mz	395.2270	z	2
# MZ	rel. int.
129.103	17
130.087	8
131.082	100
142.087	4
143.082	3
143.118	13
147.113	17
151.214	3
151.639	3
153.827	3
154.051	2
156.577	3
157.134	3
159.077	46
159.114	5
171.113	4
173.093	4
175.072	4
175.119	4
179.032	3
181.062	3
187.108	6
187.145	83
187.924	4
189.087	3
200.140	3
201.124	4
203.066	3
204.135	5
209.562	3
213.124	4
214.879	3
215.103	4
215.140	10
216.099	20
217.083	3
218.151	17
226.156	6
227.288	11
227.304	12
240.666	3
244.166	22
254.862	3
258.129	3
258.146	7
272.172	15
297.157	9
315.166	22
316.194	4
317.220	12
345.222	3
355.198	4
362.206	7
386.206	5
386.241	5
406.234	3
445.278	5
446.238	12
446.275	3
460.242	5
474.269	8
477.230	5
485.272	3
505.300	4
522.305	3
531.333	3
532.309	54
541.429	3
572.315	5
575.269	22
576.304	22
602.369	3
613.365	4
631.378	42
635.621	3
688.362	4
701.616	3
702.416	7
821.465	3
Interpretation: SAVSQVAK
Estimated probability: 99%
Molecular formula: C33H60N10O12 | Calculated mass: 788.4392 Da | Mass error: +0.3 ppm | Explained intensity: 53% | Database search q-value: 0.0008 | Precursor neutral mass: 788.439 Da | Residues whose order the peaks leave open: none
Annotated peaks:
  129.10 y1-H2O
  130.09 y1-NH3
  131.08 a2
  143.12 internal AV-CO
  147.11 y1
  159.08 b2
  159.11 internal VS-CO
  171.11 internal AV
  187.11 internal VS
  200.14 y2-H2O
  201.12 y2-NH3
  216.10 internal SQ
  218.15 y2
  258.15 b3
  297.16 internal VSQ-H2O
  315.17 internal VSQ
  316.19 y6^2+
  317.22 y3
  386.21 internal AVSQ
  445.28 y4
  532.31 y5
  613.37 y6-H2O
  631.38 y6
  702.42 y7

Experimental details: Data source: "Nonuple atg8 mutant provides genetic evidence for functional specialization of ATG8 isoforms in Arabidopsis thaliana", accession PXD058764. Species sampled: Arabidopsis thaliana. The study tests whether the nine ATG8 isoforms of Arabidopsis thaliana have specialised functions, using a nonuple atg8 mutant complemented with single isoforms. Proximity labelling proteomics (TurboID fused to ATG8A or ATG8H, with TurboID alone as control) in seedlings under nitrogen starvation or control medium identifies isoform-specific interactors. Sample conditions: strain: Col-0; material: seedlings, 7-day-old; extract: streptavidin pull-down of biotinylated proteins, on-bead trypsin digest. The protease here was trypsin. Instrument used: Orbitrap Exploris 480. Fragmentation used: HCD.